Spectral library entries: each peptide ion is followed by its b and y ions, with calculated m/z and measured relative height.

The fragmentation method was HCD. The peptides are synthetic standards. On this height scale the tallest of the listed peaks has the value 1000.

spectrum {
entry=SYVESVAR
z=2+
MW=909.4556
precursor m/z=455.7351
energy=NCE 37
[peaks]
- 823.431   22 "y7"
- 660.367   1000 "y6"
- 561.299   870 "y5"
- 432.257   640 "y4"
- 350.171   19 "b3"
- 345.224   64 "y3"
- 251.103   398 "b2"
- 246.156   90 "y2"
- 175.119   280 "y1"
}

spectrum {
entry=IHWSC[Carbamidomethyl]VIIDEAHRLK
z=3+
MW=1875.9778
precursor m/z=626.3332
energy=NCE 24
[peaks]
- 981.548   23 "y8"
- 896.445   21 "b7"
- 882.454   18 "y14++"
- 868.464   55 "y7"
- 813.925   1000 "y13++"
- 753.437   19 "y6"
- 720.885   133 "y12++"
- 677.369   18 "y11++"
- 553.357   20 "y4"
- 524.262   16 "b4"
- 437.230   80 "b3"
- 377.222   15 "y6++"
- 251.150   405 "b2"
- 147.113   47 "y1"
}

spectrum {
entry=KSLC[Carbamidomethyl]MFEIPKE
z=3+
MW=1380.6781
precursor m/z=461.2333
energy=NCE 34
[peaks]
- 896.400   71 "b7"
- 767.358   63 "b6"
- 762.403   51 "y6"
- 620.289   255 "b5"
- 615.335   95 "y5"
- 489.249   283 "b4"
- 486.292   176 "y4"
- 381.705   7 "y6++"
- 373.208   1000 "y3"
- 329.218   43 "b3"
- 276.155   214 "y2"
- 245.128   16 "b4++"
- 243.650   8 "y4++"
- 216.134   10 "b2"
- 187.108   25 "y3++"
- 148.060   58 "y1"
}

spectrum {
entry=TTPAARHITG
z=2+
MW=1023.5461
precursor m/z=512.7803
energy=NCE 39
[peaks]
- 822.458   1000 "y8"
- 735.390   48 "b7"
- 725.405   382 "y7"
- 654.368   205 "y6"
- 598.331   22 "b6"
- 583.331   46 "y5"
- 462.257   17 "y9++"
- 427.230   25 "y4"
- 411.733   365 "y8++"
- 363.206   22 "y7++"
- 290.171   21 "y3"
- 203.103   172 "b2"
- 177.087   137 "y2"
}

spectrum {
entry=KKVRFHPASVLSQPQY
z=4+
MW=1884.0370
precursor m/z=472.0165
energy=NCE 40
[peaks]
- 1051.616   17 "b9"
- 964.584   31 "b8"
- 796.494   503 "b6"
- 739.933   28 "b13++"
- 675.904   84 "b12++"
- 659.435   26 "b5"
- 632.388   334 "b11++"
- 575.846   929 "b10++"
- 526.312   1000 "b9++"
- 482.796   646 "b8++"
- 450.938   59 "b12+++"
- 447.277   134 "b7++"
- 407.193   315 "y3"
- 398.751   379 "b6++"
- 351.210   56 "b9+++"
- 322.199   16 "b8+++"
- 310.140   64 "y2"
- 257.197   25 "b2"
- 182.081   956 "y1"
- 129.102   470 "b2++"
}

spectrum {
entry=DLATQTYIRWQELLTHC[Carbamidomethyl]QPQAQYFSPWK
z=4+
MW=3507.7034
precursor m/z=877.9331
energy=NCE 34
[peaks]
- 1251.616   274 "y10"
- 1129.555   75 "b18++"
- 1065.526   54 "b17++"
- 1062.558   39 "b9"
- 1026.504   113 "y8"
- 960.474   68 "y22+++"
- 955.467   91 "y7"
- 906.457   70 "b8"
- 838.886   78 "y13++"
- 828.409   115 "b20+++"
- 827.409   154 "y6"
- 664.345   115 "y5"
- 630.309   29 "b6"
- 626.311   79 "y10++"
- 529.262   24 "b5"
- 517.277   284 "y4"
- 430.245   548 "y3"
- 401.203   114 "b4"
- 333.192   143 "y2"
- 300.155   272 "b3"
- 229.118   1000 "b2"
- 147.113   158 "y1"
}

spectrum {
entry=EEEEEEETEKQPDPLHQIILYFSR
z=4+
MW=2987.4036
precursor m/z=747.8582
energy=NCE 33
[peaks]
- 1598.869   56 "y13"
- 1386.789   56 "y11"
- 1176.652   173 "y9"
- 1039.594   436 "y8"
- 992.536   83 "y16++"
- 928.015   140 "y15++"
- 911.535   460 "y7"
- 824.752   83 "y20+++"
- 799.938   721 "y13++"
- 798.451   470 "y6"
- 751.412   69 "y12++"
- 738.723   60 "y18+++"
- 693.898   1000 "y11++"
- 685.367   363 "y5"
- 645.372   44 "y10++"
- 588.830   550 "y9++"
- 572.283   260 "y4"
- 517.178   109 "b4"
- 409.219   146 "y3"
- 388.135   194 "b3"
- 262.151   41 "y2"
- 259.092   506 "b2"
- 175.119   117 "y1"
}

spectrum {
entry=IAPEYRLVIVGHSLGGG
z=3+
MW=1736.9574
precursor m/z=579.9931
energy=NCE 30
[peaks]
- 942.541   10 "b8"
- 843.472   505 "b7"
- 812.944   40 "y16++"
- 796.431   36 "y9"
- 777.425   277 "y15++"
- 730.388   1000 "b6"
- 728.899   70 "y14++"
- 683.347   68 "y8"
- 674.890   19 "b12++"
- 664.378   89 "y13++"
- 584.279   134 "y7"
- 527.257   18 "y6"
- 471.774   6 "b8++"
- 422.240   11 "b7++"
- 411.224   17 "b4"
- 398.719   7 "y9++"
- 390.198   23 "y5"
- 303.166   13 "y4"
- 282.181   4 "b3"
- 190.082   32 "y3"
- 185.128   149 "b2"
- 133.061   25 "y2"
}

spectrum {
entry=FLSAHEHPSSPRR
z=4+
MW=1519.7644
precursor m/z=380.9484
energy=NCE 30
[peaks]
- 836.449   27 "y7"
- 699.390   199 "y6"
- 630.813   212 "y11++"
- 602.337   60 "y5"
- 587.297   176 "y10++"
- 551.779   336 "y9++"
- 515.305   59 "y4"
- 483.249   528 "y8++"
- 458.573   146 "y12+++"
- 428.273   53 "y3"
- 420.878   516 "y11+++"
- 419.229   224 "b4"
- 418.728   482 "y7++"
- 391.867   201 "y10+++"
- 368.188   1000 "y9+++"
- 350.198   612 "y6++"
- 301.672   52 "y5++"
- 261.160   59 "b2"
- 233.801   31 "y6+++"
- 175.119   457 "y1"
}

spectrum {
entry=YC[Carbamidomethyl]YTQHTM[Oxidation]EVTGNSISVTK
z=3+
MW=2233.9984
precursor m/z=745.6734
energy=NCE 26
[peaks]
- 1382.683   9 "y13"
- 1329.524   11 "b10"
- 1281.635   8 "y12"
- 1230.455   27 "b9"
- 1134.600   40 "y11"
- 1101.413   12 "b8"
- 1036.475   175 "y18++"
- 1005.557   60 "y10"
- 956.459   1000 "y17++"
- 954.377   10 "b7"
- 906.489   400 "y9"
- 874.928   217 "y16++"
- 853.330   24 "b6"
- 844.838   21 "b14++"
- 824.404   73 "y15++"
- 805.441   207 "y8"
- 801.322   10 "b13++"
- 760.375   84 "y14++"
- 748.420   56 "y7"
- 744.300   19 "b12++"
- 715.789   58 "b11++"
- 691.845   18 "y13++"
- 665.266   100 "b10++"
- 634.377   37 "y6"
- 615.731   162 "b9++"
- 551.210   33 "b8++"
- 547.345   26 "y5"
- 487.165   40 "b3"
- 477.692   6 "b7++"
- 453.748   30 "y9++"
- 434.261   66 "y4"
- 347.229   21 "y3"
- 324.101   474 "b2"
- 248.160   65 "y2"
- 147.113   25 "y1"
}

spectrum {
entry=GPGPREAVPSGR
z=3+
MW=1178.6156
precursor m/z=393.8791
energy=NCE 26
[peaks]
- 764.405   177 "b8"
- 665.337   327 "b7"
- 594.299   17 "b6"
- 586.331   3 "y6"
- 561.804   4 "y11++"
- 515.294   20 "y5"
- 513.278   307 "y10++"
- 484.767   43 "y9++"
- 465.257   13 "b5"
- 436.241   2 "y8++"
- 416.225   1000 "y4"
- 382.706   34 "b8++"
- 333.172   82 "b7++"
- 319.172   211 "y3"
- 297.653   9 "b6++"
- 258.150   2 "y5++"
- 233.132   4 "b5++"
- 232.140   23 "y2"
- 212.103   13 "b3"
- 208.616   375 "y4++"
- 175.119   30 "y1"
- 155.081   37 "b2"
}

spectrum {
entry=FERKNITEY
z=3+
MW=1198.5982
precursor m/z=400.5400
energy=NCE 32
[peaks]
- 889.489   45 "b7"
- 788.441   84 "b6"
- 675.357   355 "b5"
- 561.314   105 "b4"
- 509.769   55 "b8++"
- 445.248   85 "b7++"
- 433.219   129 "b3"
- 394.724   68 "b6++"
- 338.182   169 "b5++"
- 281.161   11 "b4++"
- 277.118   87 "b2"
- 182.081   1000 "y1"
}

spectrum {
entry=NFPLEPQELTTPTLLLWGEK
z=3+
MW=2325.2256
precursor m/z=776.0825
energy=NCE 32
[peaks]
- 1258.704   88 "y11"
- 1056.609   1000 "y9"
- 959.556   193 "y8"
- 858.508   165 "y7"
- 745.424   274 "y6"
- 632.340   393 "y5"
- 528.808   159 "y9++"
- 519.256   636 "y4"
- 359.171   182 "b3"
- 333.177   392 "y3"
- 262.119   378 "b2"
- 147.113   179 "y1"
}